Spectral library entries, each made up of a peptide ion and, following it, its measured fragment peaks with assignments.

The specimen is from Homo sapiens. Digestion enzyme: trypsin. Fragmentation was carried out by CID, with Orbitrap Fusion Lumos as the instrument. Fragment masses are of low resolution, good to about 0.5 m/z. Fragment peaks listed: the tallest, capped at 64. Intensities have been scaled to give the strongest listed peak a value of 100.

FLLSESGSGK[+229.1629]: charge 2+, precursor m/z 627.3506
233.16 = 19 "a(2)"
261.05 = 35 "b(2)"
329.21 = 4
330.11 = 6
345.18 = 7
346.12 = 5
374.22 = 18 "b(3)"
376.28 = 29 "y(1)"
431.50 = 5
433.28 = 83 "y(2)"
434.22 = 7 "y(2) isotope"
440.74 = 8 "y(7)++"
443.19 = 9 "b(4)-H2O"
459.24 = 14
461.21 = 12 "b(4)"
477.18 = 5
479.24 = 6
488.30 = 22 "y(8)-H2O++"
497.34 = 67 "y(8)++"
520.28 = 49 "y(3)"
521.31 = 5 "y(3) isotope"
546.15 = 5
553.65 = 5
559.37 = 7 "y(4)-H2O"
562.31 = 6 "a(5)"
572.23 = 22 "b(5)-H2O"
573.23 = 5 "b(5)-H2O isotope"
577.33 = 91 "y(4)"
578.30 = 12 "y(4) isotope"
590.29 = 26 "b(5)"
591.25 = 7 "b(5) isotope"
595.35 = 10
600.37 = 8
601.07 = 10
609.40 = 39
612.18 = 5
618.41 = 78 "prec-H2O++"
641.30 = 6
646.33 = 9 "y(5)-H2O"
649.29 = 4 "a(6)"
659.33 = 18 "b(6)-H2O"
664.33 = 100 "y(5)"
665.22 = 19 "y(5) isotope"
677.39 = 23 "b(6)"
690.36 = 7
698.36 = 5
716.32 = 11 "b(7)-H2O"
734.34 = 11 "b(7)"
745.51 = 4
746.44 = 5
775.39 = 5 "y(6)-H2O"
785.27 = 5
793.40 = 32 "y(6)"
794.26 = 5 "y(6) isotope"
803.39 = 21 "b(8)-H2O"
821.36 = 18 "b(8)"
860.49 = 7 "b(9)-H2O"
862.53 = 9
878.45 = 10 "b(9)"
880.46 = 69 "y(7)"
881.47 = 13 "y(7) isotope"
993.56 = 16 "y(8)"
994.59 = 5 "y(8) isotope"
1099.62 = 4
Assignment confidence: 0.99

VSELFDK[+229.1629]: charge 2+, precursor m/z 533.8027
187.13 = 5 "b(2)"
221.00 = 33
221.98 = 23
243.05 = 5
295.06 = 11
296.01 = 13
298.08 = 15 "b(3)-H2O"
316.13 = 14 "b(3)"
319.73 = 5
330.13 = 7
336.28 = 8
369.03 = 12
370.06 = 36
376.26 = 40 "y(1)"
377.29 = 6 "y(1) isotope"
401.14 = 13
411.24 = 5 "b(4)-H2O"
419.41 = 5
423.75 = 5
427.17 = 11
429.19 = 38 "b(4)"
430.14 = 12 "b(4) isotope"
433.57 = 17
434.28 = 6
440.80 = 21 "y(5)++"
443.09 = 6
444.09 = 11
459.17 = 5
465.16 = 5
475.31 = 9
481.26 = 9
484.25 = 8 "y(6)++"
487.21 = 5
489.46 = 5
491.26 = 97 "y(2)"
492.39 = 20 "y(2) isotope"
504.28 = 11
510.86 = 5
514.23 = 6
515.47 = 5
516.12 = 13
517.45 = 5
518.29 = 9
521.97 = 7
524.87 = 35 "prec-H2O++"
527.87 = 18
545.19 = 8
548.28 = 8 "a(5)"
549.25 = 5
558.18 = 15 "b(5)-H2O"
563.36 = 5
576.23 = 36 "b(5)"
577.18 = 9 "b(5) isotope"
586.73 = 9
612.91 = 6
615.78 = 6
638.34 = 100 "y(3)"
639.30 = 22 "y(3) isotope"
653.82 = 5
662.39 = 5
691.28 = 16 "b(6)"
692.39 = 5 "b(6) isotope"
751.37 = 19 "y(4)"
752.51 = 5 "y(4) isotope"
Assignment confidence: 0.99